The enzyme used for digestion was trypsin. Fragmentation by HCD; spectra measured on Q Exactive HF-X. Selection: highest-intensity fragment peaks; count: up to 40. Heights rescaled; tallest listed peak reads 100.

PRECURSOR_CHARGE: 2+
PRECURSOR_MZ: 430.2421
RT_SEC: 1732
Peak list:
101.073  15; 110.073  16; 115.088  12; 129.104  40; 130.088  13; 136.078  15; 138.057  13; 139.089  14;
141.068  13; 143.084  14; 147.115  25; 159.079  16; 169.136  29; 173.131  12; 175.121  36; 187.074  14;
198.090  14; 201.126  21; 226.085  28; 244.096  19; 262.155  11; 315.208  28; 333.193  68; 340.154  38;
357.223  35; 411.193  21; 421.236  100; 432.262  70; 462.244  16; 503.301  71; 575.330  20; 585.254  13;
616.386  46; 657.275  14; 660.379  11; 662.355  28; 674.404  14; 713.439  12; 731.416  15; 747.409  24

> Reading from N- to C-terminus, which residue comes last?
R, that is, arginine.

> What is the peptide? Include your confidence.
QDLAVASR [near certain, 99%]

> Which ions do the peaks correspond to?
175.121 is y1+; 262.155 is y2+; 333.193 is y3+; 432.262 is y4+; 503.301 is y5+; 616.386 is y6+; 731.416 is y7+; 244.096 is b2+; 226.085 is b2-H2O+; 340.154 is b3-NH3+; 411.193 is b4-NH3+; 101.073 is a1+; 421.236 is precursor-H2O++; 141.068 is int. AS-H2O; 159.079 is int. AS

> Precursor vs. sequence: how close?
Calc. m/z 430.2352, error +15.9 ppm.

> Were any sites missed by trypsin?
None present.